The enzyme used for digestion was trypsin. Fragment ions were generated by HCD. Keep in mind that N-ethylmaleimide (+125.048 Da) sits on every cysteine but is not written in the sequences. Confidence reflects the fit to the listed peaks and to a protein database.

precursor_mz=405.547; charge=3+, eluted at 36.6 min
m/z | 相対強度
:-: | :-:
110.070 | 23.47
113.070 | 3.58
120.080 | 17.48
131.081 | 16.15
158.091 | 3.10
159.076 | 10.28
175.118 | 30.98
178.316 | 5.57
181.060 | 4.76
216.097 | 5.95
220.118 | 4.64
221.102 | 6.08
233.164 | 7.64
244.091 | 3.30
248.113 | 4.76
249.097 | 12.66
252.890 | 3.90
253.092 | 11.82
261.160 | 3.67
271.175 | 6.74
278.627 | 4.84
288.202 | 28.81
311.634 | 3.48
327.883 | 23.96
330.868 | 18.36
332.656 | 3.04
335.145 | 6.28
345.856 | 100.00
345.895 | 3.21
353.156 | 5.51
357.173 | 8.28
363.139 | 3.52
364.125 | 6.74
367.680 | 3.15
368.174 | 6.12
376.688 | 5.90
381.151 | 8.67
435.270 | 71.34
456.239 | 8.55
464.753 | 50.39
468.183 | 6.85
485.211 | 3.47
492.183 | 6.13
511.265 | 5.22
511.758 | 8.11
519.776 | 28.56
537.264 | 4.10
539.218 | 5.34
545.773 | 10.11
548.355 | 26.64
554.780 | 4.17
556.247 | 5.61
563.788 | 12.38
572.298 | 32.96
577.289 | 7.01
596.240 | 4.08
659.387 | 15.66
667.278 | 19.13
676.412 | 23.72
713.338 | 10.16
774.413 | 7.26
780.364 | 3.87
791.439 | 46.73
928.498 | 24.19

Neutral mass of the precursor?
In daltons, 1213.619, from (m/z − 1.00728) × 3.

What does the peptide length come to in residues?
Number of residues: 10.

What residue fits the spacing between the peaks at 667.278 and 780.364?
Observed difference: 113.086. Matching residue: leucine or isoleucine (L/I). Residue mass: 113.084.

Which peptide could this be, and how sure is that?
- ASQHDQLFIR (0.99)

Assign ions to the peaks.
110.070 imm H | 120.080 imm F | 131.081 a2 | 158.091 y1-NH3 | 159.076 b2 | 175.118 y1 | 216.097 internal-SQ | 233.164 internal-LF-CO | 244.091 internal-DQ | 253.092 internal-HD | 261.160 internal-LF | 271.175 y2-NH3 | 288.202 y2 | 335.145 internal-SQH-H2O | 353.156 internal-SQH | 357.173 internal-DQL | 381.151 internal-QHD | 435.270 y3 | 456.239 y7-NH3 2+ | 464.753 y7 2+ | 468.183 internal-SQHD | 511.758 b9-H2O 2+ | 519.776 y8-H2O 2+ | 539.218 b5 | 548.355 y4 | 563.788 y9-NH3 2+ | 572.298 y9 2+ | 659.387 y5-NH3 | 667.278 b6 | 676.412 y5 | 774.413 y6-NH3 | 780.364 b7 | 791.439 y6 | 928.498 y7

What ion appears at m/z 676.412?
You are looking at y5 at m/z 676.412, which corresponds to the last 5 residues (QLFIR), charge 1+.

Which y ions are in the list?
y1, y2, y3, y4, y5, y6, y7 and y9.

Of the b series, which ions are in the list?
b2, b5, b6 and b7.